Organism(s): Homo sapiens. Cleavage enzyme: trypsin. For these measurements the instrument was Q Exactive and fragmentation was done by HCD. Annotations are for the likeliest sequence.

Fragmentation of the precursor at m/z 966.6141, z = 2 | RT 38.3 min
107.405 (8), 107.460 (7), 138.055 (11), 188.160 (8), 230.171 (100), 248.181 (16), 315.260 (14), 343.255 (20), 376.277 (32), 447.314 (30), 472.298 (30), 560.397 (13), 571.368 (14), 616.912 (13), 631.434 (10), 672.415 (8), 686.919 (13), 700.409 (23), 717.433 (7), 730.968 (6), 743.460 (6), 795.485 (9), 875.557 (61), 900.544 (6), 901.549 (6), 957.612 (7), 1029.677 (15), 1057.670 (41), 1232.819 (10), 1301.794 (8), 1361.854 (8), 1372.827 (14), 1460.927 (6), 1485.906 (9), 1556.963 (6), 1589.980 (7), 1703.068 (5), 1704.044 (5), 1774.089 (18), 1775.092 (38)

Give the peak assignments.
230.171 (cleaved tag), 315.260 (a1), 343.255 (b1), 376.277 (y1), 447.314 (y2), 472.298 (b2), 560.397 (y3), 571.368 (b3), 616.912 (y7^2), 631.434 (y4), 672.415 (a4), 686.919 (b8^2), 700.409 (b4), 730.968 (y9^2), 743.460 (b9^2), 795.485 (y10^2), 875.557 (y6), 957.612 (parent-18^2), 1029.677 (a5), 1057.670 (b5), 1232.819 (y7), 1301.794 (b7), 1361.854 (y8), 1372.827 (b8), 1460.927 (y9), 1485.906 (b9), 1556.963 (b10), 1589.980 (y10)

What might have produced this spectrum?
[TMT6plex]-IEVEK[TMT6plex]PFAIAK[TMT6plex]
Confidence: 99%